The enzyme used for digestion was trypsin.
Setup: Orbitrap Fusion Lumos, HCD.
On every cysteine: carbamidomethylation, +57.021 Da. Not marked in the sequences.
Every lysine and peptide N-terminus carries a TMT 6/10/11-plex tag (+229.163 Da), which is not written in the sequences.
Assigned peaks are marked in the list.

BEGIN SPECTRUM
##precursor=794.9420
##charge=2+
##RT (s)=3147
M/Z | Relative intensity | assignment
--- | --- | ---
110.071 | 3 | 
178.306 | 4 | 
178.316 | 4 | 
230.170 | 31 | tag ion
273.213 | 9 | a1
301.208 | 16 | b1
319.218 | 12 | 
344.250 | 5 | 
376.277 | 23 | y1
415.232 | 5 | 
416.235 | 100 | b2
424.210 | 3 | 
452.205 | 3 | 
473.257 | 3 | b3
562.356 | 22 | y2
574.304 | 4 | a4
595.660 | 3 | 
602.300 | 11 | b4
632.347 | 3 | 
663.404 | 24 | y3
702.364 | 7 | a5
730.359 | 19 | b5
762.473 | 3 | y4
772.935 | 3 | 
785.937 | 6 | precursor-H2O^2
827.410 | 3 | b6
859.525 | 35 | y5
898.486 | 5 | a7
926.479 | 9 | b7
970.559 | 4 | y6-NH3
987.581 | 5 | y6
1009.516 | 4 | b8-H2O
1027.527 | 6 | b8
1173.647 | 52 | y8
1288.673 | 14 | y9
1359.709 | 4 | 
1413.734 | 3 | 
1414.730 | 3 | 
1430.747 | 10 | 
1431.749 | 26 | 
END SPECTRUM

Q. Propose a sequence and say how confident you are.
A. AN(deam)GEQPVTWK
P(correct): 99%

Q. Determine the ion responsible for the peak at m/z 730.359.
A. That peak, m/z 730.359, is b5: the first 5 residues (ANGEQ), charge 1+.

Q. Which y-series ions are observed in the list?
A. y1, y2, y3, y4, y5, y6, y8 and y9.

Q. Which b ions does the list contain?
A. b1, b2, b3, b4, b5, b6, b7 and b8.

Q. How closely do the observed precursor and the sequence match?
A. m/z (calc) = 794.9404; error = +2.0 ppm.